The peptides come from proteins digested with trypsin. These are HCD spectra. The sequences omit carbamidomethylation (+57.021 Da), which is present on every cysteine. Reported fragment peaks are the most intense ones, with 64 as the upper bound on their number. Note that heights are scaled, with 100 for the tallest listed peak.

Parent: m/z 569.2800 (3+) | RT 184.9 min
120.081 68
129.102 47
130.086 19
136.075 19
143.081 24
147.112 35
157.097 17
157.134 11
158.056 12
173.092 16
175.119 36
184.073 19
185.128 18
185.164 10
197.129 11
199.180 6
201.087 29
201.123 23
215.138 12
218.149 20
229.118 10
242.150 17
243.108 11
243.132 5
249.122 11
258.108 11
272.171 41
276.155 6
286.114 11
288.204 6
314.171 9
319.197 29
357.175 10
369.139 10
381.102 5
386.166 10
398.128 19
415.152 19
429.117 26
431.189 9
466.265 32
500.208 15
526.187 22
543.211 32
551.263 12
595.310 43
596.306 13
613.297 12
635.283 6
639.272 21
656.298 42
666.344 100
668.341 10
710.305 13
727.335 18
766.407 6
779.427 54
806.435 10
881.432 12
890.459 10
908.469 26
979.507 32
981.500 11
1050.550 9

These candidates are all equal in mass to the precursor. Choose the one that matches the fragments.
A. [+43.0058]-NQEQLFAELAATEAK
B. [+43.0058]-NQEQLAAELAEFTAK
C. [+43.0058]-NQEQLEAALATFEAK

Choice B ([+43.0058]-NQEQLAAELAEFTAK).

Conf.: high
Peak annotations:
147.112,y1+
218.149,y2+
319.197,y3+
466.265,y4+
595.310,y5+
666.344,y6+
779.427,y7+
908.469,y8+
979.507,y9+
1050.550,y10+
158.056,b1+
286.114,b2+
415.152,b3+
543.211,b4+
656.298,b5+
727.335,b6+
129.102,y1-H2O+
130.086,y1-NH3+
201.123,y2-NH3+
890.459,y8-H2O+
398.128,b3-NH3+
526.187,b4-NH3+
639.272,b5-NH3+
710.305,b6-NH3+
143.081,internal-AA
157.134,internal-LA-CO
173.092,internal-TA
185.128,internal-LA
201.087,internal-AE
215.138,internal-EL-CO
242.150,internal-QL
243.132,internal-EL
249.122,internal-FT
258.108,internal-QE
314.171,internal-AEL
386.166,internal-QEQ
120.081,imm. F